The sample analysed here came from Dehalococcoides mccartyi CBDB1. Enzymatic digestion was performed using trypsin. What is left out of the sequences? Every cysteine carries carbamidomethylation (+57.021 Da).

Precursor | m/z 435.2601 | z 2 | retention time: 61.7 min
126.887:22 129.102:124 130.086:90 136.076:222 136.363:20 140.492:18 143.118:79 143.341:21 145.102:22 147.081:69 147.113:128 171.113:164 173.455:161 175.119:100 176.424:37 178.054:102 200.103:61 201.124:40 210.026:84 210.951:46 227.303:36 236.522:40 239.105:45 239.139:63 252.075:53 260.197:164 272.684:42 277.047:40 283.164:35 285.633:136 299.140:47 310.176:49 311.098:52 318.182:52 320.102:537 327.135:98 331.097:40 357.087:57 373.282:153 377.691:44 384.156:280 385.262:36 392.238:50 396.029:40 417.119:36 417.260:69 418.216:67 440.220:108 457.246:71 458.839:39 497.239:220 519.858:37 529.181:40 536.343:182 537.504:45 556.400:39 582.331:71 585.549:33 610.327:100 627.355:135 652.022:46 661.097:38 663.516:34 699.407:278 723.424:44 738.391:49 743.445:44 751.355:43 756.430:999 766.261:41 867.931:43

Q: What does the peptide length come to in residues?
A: It contains 7 residues.

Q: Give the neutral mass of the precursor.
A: That works out to 868.506 Da: (m/z − 1.00728) × 2.

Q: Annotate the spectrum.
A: y1 +K at 147.113; y2 +L at 260.197; y3 +L at 373.282; y4 +Y at 536.343; y5 +Y at 699.407; y6 +G at 756.430; b2 +LG at 171.113; b4 +YY at 497.239; b5 +L at 610.327; y1-H2O at 129.102; y1-NH3 at 130.086; a2 at 143.118; a5 at 582.331; internal YY-CO at 299.140; internal YY at 327.135; internal GYY at 384.156; internal YYL at 440.220; immonium Y at 136.076

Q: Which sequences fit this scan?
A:
* LGYYLLK [99%]

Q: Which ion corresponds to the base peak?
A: You are looking at y6 at m/z 756.430, which corresponds to the last 6 residues (GYYLLK), charge 1+.

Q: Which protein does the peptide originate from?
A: Trk system potassium uptake protein TrkA (cbdbA32, A0A916NY88), residues 11 to 17.